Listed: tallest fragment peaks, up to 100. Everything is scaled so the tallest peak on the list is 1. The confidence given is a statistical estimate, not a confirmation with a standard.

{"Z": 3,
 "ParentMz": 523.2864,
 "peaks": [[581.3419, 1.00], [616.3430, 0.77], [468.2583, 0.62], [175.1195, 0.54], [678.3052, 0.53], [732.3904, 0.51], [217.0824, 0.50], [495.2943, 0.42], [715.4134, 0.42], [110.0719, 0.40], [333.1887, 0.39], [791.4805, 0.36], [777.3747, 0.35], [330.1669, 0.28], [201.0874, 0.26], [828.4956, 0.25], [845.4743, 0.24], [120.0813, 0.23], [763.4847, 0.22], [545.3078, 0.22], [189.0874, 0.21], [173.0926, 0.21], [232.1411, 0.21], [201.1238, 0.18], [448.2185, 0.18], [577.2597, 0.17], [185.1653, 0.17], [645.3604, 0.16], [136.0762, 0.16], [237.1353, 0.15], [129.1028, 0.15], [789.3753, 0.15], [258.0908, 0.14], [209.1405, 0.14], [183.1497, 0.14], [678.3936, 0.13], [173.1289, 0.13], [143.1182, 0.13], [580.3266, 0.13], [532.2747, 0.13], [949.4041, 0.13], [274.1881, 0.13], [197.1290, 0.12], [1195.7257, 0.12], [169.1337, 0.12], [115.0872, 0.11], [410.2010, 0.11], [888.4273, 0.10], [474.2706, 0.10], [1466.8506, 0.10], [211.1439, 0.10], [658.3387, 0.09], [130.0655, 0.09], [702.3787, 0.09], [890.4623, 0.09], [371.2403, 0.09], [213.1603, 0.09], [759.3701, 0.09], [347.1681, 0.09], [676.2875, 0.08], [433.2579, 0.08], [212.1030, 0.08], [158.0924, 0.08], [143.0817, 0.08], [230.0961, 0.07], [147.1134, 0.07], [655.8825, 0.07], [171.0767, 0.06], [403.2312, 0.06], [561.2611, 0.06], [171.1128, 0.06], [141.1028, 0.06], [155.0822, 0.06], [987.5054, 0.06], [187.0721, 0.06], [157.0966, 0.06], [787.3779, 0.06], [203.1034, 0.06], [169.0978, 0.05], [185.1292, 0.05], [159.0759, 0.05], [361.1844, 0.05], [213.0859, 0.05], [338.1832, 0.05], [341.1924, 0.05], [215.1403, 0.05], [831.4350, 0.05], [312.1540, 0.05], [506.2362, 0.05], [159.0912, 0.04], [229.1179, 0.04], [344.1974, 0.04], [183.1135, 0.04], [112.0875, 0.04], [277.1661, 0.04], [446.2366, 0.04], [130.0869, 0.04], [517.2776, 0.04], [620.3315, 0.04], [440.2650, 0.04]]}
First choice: RVPDLPLVTEDGTR [confident]
Modifications: none; Molecular formula: C67H114N20O23; Mass error: +0.5 ppm; Share of listed intensity explained: 33%; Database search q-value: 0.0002; Taxon: Streptomyces rimosus; Precursor neutral mass: 1566.837 Da; Residues whose order the peaks leave open: R1-D4, G12-T13
What each peak is:
mz,ion
112.0875,Imm-R-NH3
158.0924,y1-NH3
175.1195,y1
312.1540,int(VPD)
330.1669,int(VTE)
333.1887,y3
440.2650,a4
448.2185,y4
468.2583,b4
577.2597,y5
581.3419,b5
678.3052,y6
678.3936,b6
759.3701,y7-H2O
763.4847,a7
777.3747,y7
791.4805,b7
890.4623,y8
987.5054,y9

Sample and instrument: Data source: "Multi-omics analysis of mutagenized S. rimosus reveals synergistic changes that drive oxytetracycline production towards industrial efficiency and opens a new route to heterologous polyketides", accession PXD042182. Species: Streptomyces rimosus subsp. rimosus. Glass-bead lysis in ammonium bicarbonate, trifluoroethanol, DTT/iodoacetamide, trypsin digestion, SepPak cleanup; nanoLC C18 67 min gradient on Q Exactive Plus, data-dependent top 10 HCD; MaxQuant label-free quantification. Recorded for this sample: material: cells. Peptides were generated by digestion with trypsin. Processing: isotope clusters collapsed and converted to charge 1; other peaks left as measured.